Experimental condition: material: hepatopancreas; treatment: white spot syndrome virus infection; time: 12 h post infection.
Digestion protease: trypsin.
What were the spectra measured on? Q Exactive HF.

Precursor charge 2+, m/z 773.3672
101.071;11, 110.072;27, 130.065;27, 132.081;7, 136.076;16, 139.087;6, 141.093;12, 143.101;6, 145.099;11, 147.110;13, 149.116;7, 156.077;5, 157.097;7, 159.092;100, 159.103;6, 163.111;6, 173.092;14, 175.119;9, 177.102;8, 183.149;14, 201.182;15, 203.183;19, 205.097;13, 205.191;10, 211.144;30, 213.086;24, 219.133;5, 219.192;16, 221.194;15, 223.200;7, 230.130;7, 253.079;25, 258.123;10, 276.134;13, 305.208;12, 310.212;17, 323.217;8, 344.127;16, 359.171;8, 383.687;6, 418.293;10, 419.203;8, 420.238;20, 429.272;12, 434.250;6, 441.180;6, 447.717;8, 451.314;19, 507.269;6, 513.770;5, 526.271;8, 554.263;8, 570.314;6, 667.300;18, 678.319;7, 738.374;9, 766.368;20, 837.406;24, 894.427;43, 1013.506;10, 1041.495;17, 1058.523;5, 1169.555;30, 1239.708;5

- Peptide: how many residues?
  11 residues.

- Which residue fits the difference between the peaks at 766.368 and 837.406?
  The match is alanine (A): gap 71.038, residue mass 71.037.

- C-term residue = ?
  Threonine [T].

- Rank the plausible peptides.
  1. (+304.21)-DSC(+57.02)VAGFQWAT, probability 0.99

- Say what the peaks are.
  immonium W = 159.092, b6 = 894.427, b8 = 1169.555, b5 = 837.406, b4 = 766.368, b1 = 420.238, b3 = 667.300, b7 = 1041.495, y2-18 = 173.092, int AGF = 276.134, immonium Q = 101.071, a7 = 1013.506, a4 = 738.374, y3-18 = 359.171, b2 = 507.269

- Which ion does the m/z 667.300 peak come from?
  The peak at m/z 667.300 is assigned to b3, which represents the first 3 residues (DSC), charge 1+.